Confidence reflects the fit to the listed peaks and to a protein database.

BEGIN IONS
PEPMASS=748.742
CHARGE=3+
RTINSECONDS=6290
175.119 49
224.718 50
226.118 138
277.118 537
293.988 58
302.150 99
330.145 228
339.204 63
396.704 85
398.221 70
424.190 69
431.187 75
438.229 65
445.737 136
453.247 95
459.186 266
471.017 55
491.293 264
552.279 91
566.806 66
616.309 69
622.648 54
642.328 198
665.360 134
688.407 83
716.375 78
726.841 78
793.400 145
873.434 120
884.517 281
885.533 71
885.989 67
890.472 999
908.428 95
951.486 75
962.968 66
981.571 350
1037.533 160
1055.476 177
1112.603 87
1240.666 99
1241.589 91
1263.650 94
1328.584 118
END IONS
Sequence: DNKSPLHLVQMPPVIVETAR
Match confidence: 0.90
Next best: -
Mods: none; Explained intensity: 24%; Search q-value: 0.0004; Source protein: Phosphatidylinositol 4-kinase type 2-alpha (PI4K2A, Q9BTU6); Taxon: Homo sapiens; Stretches of unproven order: D1-H7, P13-V14, I15-A19
Identified fragments: y9 (981.571); y8 (884.517); y9^2 (491.293); y11 (1240.666); b8^2 (453.247); b11 (1263.650); y10 (1112.603); b7^2 (396.704); y6 (688.407); b10^2 (566.806); y1 (175.119)

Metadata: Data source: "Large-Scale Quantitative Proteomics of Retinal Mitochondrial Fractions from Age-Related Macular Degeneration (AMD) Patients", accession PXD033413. Origin (species): Homo sapiens. Sample details: material: retinal pigment epithelium, organelle-enriched fraction; clinical group: no AMD (Minnesota Grading System stage 1). Protein cleavage by trypsin. Acquisition was done on Orbitrap Fusion Lumos.